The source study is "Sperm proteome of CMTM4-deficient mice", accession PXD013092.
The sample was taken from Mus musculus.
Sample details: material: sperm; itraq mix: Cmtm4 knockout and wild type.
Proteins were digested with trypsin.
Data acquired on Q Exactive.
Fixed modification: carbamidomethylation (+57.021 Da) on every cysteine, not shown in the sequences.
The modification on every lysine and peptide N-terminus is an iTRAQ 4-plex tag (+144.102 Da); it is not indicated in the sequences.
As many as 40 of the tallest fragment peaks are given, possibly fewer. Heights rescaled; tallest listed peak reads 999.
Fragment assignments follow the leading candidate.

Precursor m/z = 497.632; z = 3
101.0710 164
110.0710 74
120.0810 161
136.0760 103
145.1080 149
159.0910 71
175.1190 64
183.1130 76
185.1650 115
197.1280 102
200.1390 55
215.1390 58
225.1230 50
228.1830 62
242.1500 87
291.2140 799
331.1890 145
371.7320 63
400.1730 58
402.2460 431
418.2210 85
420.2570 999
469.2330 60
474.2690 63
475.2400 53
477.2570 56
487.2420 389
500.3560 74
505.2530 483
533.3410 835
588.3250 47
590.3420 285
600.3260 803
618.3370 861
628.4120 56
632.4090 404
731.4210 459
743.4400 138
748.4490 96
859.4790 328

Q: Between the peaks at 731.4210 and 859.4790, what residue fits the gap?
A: That is a gap of 128.0580, so it matches glutamine (Q) (residue mass 128.0586).

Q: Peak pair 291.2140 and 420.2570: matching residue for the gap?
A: A residue mass of 129.0426, that of glutamate (E), matches the observed gap of 129.0430.

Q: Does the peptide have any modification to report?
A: Modifications to report: none.

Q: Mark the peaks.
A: 291.2140 = y1 +K; 420.2570 = y2 +E; 533.3410 = y3 +I; 632.4090 = y4 +V; 331.1890 = b1 +W; 418.2210 = b2 +S; 505.2530 = b3 +S; 618.3370 = b4 +L; 731.4210 = b5 +L; 859.4790 = b6 +Q; 402.2460 = y2-H2O; 743.4400 = y5-NH3; 371.7320 = y5-H2O²⁺; 487.2420 = b3-H2O; 600.3260 = b4-H2O; 477.2570 = a3; 590.3420 = a4; 242.1500 = internal-LQ; 101.0710 = imm Q; 159.0910 = imm W; 145.1080 = intact tag

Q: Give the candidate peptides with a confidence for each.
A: WSSLLQVIEK (99%)

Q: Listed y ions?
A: y1, y2, y3 and y4.

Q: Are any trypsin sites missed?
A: No.